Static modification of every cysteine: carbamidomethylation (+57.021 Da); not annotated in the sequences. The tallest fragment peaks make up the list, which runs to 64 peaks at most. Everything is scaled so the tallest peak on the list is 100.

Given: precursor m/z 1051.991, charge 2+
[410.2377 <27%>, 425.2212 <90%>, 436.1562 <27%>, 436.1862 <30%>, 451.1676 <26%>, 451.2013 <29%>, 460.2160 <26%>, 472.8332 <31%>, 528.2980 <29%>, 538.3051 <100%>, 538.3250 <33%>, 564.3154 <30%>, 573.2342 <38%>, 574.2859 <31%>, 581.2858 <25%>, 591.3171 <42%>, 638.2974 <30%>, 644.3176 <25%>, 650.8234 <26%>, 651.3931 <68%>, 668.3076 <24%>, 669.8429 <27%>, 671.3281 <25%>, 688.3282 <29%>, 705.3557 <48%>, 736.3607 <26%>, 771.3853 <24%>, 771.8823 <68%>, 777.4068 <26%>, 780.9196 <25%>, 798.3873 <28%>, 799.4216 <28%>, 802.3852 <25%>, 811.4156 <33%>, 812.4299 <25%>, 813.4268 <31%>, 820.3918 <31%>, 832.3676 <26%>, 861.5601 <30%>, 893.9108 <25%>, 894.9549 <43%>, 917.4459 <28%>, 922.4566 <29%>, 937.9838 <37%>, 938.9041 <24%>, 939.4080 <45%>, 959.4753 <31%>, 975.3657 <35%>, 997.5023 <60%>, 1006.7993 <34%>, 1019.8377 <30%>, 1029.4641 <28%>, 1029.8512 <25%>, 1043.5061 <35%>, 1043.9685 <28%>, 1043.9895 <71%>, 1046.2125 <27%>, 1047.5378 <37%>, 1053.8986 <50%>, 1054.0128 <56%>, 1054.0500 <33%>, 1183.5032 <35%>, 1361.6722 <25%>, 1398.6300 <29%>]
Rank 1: IINSYNDDGNWCIIFMK 99%
PTMs: only the fixed ones
Formula: C94H139N23O28S2
Intensity explained: 30%
Bonds covered: 9 of 16
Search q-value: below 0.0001
Source protein: Methyltransferase type 11 domain-containing protein (BJG266_LOCUS4750, A0A813S0V8)
Neutral mass: 2101.967 Da
Ion assignments: b_4-H2O (410.2377), y_3 (425.2212), y_4 (538.3051), b_5-NH3 (574.2859), b_5 (591.3171), y_5 (651.3931), b_6-NH3 (688.3282), b_6 (705.3557), b_7-H2O (802.3852), y_6 (811.4156), b_7 (820.3918), y_15^2 (938.9041), y_15^2+i (939.4080), y_7 (997.5023), y_11 (1398.6300)

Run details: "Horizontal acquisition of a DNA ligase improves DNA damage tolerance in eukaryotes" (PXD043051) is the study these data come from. The biological material was derived from Adineta vaga. Sample details: material: whole animal soluble protein extract. Proteins were cut into peptides with trypsin. Instrument: timsTOF Pro.